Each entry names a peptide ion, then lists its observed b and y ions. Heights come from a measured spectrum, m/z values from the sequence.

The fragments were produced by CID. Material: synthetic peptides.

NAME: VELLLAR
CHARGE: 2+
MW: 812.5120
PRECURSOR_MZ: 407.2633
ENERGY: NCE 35
175.12  40 = y1
229.12  599 = b2
246.16  100 = y2
293.21  20 = y5^2+
342.20  240 = b3
357.73  20 = y6^2+
359.24  230 = y3
455.29  90 = b4
472.32  260 = y4
568.37  50 = b5
585.41  999 = y5
639.41  20 = b6
714.45  50 = y6

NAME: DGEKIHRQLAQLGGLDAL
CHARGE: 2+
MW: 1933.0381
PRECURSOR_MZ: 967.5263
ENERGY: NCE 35
430.19  10 = b4
488.27  20 = y5
543.28  50 = b5
545.29  70 = y6
574.81  10 = b10^2+
638.84  70 = b11^2+
658.38  100 = y7
680.34  60 = b6
695.38  150 = b12^2+
696.39  30 = y13^2+
723.89  90 = b13^2+
752.40  130 = b14^2+
786.44  90 = y8
808.95  480 = b15^2+
816.98  110 = y15^2+
836.44  220 = b7
857.47  230 = y9
866.46  939 = b16^2+
881.50  40 = y16^2+
901.98  509 = b17^2+
910.01  999 = y17^2+
1077.58  200 = b9
1098.62  20 = y11
1148.62  160 = b10
1254.72  150 = y12
1276.68  200 = b11
1389.76  200 = b12
1391.78  140 = y13
1446.78  30 = b13
1504.86  50 = y14

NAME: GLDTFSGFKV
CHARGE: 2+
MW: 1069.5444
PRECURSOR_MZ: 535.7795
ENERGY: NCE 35
171.11  100 = b2
246.18  629 = y2
286.14  150 = b3
387.19  310 = b4
393.25  60 = y3
450.27  280 = y4
450.73  60 = y8^2+
477.24  999 = b9^2+
507.27  40 = y9^2+
621.29  190 = b6
678.31  50 = b7
684.37  280 = y6
785.42  260 = y7
825.38  989 = b8
900.45  709 = y8
953.47  869 = b9

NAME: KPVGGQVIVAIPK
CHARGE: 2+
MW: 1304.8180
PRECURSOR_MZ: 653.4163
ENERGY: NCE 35
226.15  100 = b2
244.17  360 = y2
284.17  10 = b6^2+
325.22  20 = b3
357.25  30 = y3
382.24  10 = b4
428.29  40 = y4
439.27  40 = b5
439.78  20 = b9^2+
462.80  10 = y9^2+
475.30  50 = b10^2+
527.36  30 = y5
531.84  20 = b11^2+
540.84  10 = y11^2+
567.32  50 = b6
580.36  40 = b12^2+
589.37  320 = y12^2+
640.44  40 = y6
666.39  30 = b7
739.51  50 = y7
779.48  50 = b8
867.57  20 = y8
878.55  70 = b9
924.59  30 = y9
949.58  150 = b10
981.61  160 = y10
1062.67  999 = b11
1080.68  110 = y11
1159.72  20 = b12
1177.73  100 = y12

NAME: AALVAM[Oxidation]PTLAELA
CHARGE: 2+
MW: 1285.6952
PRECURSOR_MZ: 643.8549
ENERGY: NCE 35
203.14  75 = y2
256.17  45 = b3
332.18  45 = y3
355.23  89 = b4
403.22  45 = y4
426.27  89 = b5
516.30  60 = y5
573.31  477 = b6
617.35  119 = y6
670.36  15 = b7
714.40  388 = y7
771.41  60 = b8
861.44  119 = y8
884.49  119 = b9
932.48  104 = y9
955.53  119 = b10
1031.54  45 = y10
1084.57  999 = b11

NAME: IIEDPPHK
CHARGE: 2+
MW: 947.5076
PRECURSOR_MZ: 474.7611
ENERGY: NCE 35
147.11  10 = y1
227.18  649 = b2
239.64  10 = y4^2+
284.17  80 = y2
356.22  100 = b3
361.68  20 = y6^2+
381.22  60 = y3
418.22  100 = y7^2+
478.28  80 = y4
593.30  130 = y5
722.35  999 = y6
802.41  60 = b7
835.43  70 = y7